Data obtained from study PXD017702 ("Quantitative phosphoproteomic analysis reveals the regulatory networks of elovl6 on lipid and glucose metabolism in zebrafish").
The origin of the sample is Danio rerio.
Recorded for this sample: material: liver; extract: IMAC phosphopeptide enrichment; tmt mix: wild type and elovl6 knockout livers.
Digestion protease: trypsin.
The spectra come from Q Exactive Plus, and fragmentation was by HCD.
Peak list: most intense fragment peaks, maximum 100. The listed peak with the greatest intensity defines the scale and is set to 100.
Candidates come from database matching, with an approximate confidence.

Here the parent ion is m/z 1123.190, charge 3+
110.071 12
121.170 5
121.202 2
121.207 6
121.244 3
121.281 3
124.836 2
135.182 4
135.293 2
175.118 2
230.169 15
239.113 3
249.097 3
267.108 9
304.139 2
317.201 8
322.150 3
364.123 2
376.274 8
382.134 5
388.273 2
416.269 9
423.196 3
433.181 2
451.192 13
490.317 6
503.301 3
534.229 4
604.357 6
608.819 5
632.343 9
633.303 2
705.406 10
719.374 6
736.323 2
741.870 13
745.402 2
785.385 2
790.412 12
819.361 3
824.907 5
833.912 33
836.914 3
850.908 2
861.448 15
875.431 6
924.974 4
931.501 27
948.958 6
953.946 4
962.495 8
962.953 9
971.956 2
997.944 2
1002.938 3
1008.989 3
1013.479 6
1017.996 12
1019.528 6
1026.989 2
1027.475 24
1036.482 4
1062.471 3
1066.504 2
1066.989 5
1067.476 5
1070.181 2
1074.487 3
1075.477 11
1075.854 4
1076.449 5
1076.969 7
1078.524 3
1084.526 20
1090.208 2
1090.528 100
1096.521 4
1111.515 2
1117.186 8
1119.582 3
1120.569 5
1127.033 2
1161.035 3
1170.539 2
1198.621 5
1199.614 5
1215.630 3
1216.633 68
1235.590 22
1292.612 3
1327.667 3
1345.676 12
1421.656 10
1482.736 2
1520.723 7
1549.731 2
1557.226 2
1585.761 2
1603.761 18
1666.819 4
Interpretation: (+229.16)-SVSESAATGTDGEVT(+79.97)PSHEPTSPETNNK(+229.16) - 0.99
Calculated monoisotopic mass: 3366.5506 Da
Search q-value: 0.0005
Taxon: Danio rerio
Neutral mass: 3366.548 Da
Residues the ladder does not order: G9-T10, T21-S22, P23-E24
Matched peaks: imm(H) = 110.07, intact tag = 230.17, internal HE-CO = 239.11, internal HE-H2O = 249.10, internal HE = 267.11, internal PSH-H2O = 304.14, b1 = 317.20, internal PSH = 322.15, y1 = 376.27, a2 = 388.27, b2 = 416.27, internal PSHE = 451.19, y2 = 490.32, b3 = 503.30, y3 = 604.36, y9++ = 608.82, b4 = 632.34, y4 = 705.41, b5 = 719.37, y11++ = 741.87, y12++ = 785.39, b6 = 790.41, y13-H2O++ = 824.91, y13++ = 833.91, b7 = 861.45, y14-H3PO4++ = 875.43, y6 = 931.50, b8 = 962.50, b18-H3PO4++ = 962.95, b18-H2O++ = 1002.94, y17-H3PO4++ = 1018.00, b19-H3PO4++ = 1027.48, y17++ = 1066.99, p-H3PO4+++ = 1090.53, p-H2O+++ = 1117.19, y8 = 1119.58, b10 = 1120.57, y9-H2O = 1198.62, y9-NH3 = 1199.61, y9 = 1216.63, b11 = 1235.59, b12 = 1292.61, y10-H2O = 1327.67, y10 = 1345.68, b13 = 1421.66, y11 = 1482.74, b14 = 1520.72, b15-H3PO4 = 1603.76, y13 = 1666.82